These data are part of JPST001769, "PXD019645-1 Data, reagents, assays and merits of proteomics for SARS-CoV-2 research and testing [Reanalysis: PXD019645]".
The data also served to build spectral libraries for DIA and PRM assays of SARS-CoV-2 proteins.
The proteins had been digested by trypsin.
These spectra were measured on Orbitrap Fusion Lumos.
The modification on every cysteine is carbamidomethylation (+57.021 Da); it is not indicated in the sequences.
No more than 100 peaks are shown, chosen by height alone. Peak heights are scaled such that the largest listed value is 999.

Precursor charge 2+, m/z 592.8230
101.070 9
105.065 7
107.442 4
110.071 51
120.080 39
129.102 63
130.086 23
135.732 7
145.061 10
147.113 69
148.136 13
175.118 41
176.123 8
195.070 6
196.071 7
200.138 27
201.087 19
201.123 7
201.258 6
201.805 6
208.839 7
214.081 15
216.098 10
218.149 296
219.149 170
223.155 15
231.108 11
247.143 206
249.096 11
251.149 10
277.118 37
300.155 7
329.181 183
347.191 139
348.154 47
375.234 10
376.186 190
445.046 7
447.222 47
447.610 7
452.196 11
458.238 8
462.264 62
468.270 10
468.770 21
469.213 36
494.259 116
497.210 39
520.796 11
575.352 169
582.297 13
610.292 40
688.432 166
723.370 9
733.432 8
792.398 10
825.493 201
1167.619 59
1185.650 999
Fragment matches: {"175.12": "y1", "375.23": "y3", "462.26": "y4", "575.35": "y5", "688.43": "y6", "825.49": "y7", "520.80": "y9(2+)", "145.06": "b2", "497.21": "b5", "610.29": "b6", "723.37": "b7", "468.27": "y8-H2O(2+)", "468.77": "y8-NH3(2+)", "214.08": "b3-H2O", "792.40": "b8-H2O", "469.21": "a5", "582.30": "a6", "101.07": "immonium Q", "110.07": "immonium H", "176.12": "y1 M+1"}
Shortlist:
1) GSSQHILSSLR - 99%
Modifications: none
Formula: C49H85N17O17
Calculated monoisotopic mass: 1183.6309 Da
Matched intensity: 24%
Bond coverage: 7 of 10
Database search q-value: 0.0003
Measured neutral mass: 1183.631 Da